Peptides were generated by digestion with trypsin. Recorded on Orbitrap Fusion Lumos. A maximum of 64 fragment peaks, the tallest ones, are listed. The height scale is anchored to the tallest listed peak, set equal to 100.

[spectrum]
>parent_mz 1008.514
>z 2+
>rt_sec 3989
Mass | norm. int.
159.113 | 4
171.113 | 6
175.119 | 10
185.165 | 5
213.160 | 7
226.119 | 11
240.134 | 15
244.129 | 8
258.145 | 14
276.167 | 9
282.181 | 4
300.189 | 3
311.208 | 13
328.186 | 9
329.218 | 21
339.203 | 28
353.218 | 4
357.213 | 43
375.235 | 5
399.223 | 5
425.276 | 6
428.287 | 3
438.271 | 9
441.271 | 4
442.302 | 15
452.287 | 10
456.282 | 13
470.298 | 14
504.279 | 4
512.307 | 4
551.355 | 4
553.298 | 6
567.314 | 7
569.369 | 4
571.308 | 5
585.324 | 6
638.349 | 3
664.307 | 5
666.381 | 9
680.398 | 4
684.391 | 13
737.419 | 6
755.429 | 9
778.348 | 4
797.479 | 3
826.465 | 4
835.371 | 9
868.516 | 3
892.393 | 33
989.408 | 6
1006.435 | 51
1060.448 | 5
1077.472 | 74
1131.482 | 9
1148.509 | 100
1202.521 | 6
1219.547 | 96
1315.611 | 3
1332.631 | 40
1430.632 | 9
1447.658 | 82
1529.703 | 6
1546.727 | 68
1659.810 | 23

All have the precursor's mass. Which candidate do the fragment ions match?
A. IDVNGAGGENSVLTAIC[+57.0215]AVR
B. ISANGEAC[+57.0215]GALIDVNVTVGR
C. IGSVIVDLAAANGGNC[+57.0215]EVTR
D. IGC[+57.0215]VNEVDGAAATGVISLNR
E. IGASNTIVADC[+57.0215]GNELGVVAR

C: IGSVIVDLAAANGGNC[+57.0215]EVTR.

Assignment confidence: firm
Ion assignments: 175.119 is y1, 276.167 is y2, 375.235 is y3, 504.279 is y4, 664.307 is y5, 778.348 is y6, 835.371 is y7, 892.393 is y8, 1006.435 is y9, 1077.472 is y10, 1148.509 is y11, 1219.547 is y12, 1332.631 is y13, 1447.658 is y14, 1546.727 is y15, 1659.810 is y16, 171.113 is b2, 258.145 is b3, 357.213 is b4, 470.298 is b5, 569.369 is b6, 684.391 is b7, 797.479 is b8, 868.516 is b9, 989.408 is y9-NH3, 1060.448 is y10-NH3, 1131.482 is y11-NH3, 1202.521 is y12-NH3, 1315.611 is y13-NH3, 1430.632 is y14-NH3, 1529.703 is y15-NH3, 240.134 is b3-H2O, 339.203 is b4-H2O, 452.287 is b5-H2O, 551.355 is b6-H2O, 666.381 is b7-H2O, 329.218 is a4, 442.302 is a5, 185.165 is int VI-CO, 213.160 is int VI, 226.119 is int GSV-H2O, 244.129 is int GSV, 282.181 is int SVI-H2O, 300.189 is int SVI, 328.186 is int IVD, 399.223 is int VDLA, 441.271 is int IVDL